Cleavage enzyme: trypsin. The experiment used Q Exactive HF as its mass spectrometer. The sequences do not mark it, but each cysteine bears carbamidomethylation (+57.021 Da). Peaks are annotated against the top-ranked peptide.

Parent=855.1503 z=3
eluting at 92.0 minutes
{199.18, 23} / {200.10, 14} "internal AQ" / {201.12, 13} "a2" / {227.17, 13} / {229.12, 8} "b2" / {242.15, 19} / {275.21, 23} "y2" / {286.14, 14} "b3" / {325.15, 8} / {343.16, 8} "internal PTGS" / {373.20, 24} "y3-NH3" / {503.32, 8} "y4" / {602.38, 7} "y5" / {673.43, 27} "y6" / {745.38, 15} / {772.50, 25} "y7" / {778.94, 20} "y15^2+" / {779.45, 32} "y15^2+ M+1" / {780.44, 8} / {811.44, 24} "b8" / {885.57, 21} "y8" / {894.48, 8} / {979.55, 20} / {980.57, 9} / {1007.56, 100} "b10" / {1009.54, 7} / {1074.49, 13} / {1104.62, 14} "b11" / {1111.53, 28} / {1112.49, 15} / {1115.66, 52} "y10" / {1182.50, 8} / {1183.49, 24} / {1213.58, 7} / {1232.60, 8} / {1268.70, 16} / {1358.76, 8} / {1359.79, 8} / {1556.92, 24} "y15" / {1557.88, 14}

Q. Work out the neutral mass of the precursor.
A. The expression (m/z − 1.00728) × 3 evaluates to 2562.429 Da.

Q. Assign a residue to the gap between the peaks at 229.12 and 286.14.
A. For a gap of 57.02, the match is glycine (G), with residue mass 57.02.

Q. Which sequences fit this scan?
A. LDGAAQRVPVPTGSVTELVAVLDKK
Confidence: 99%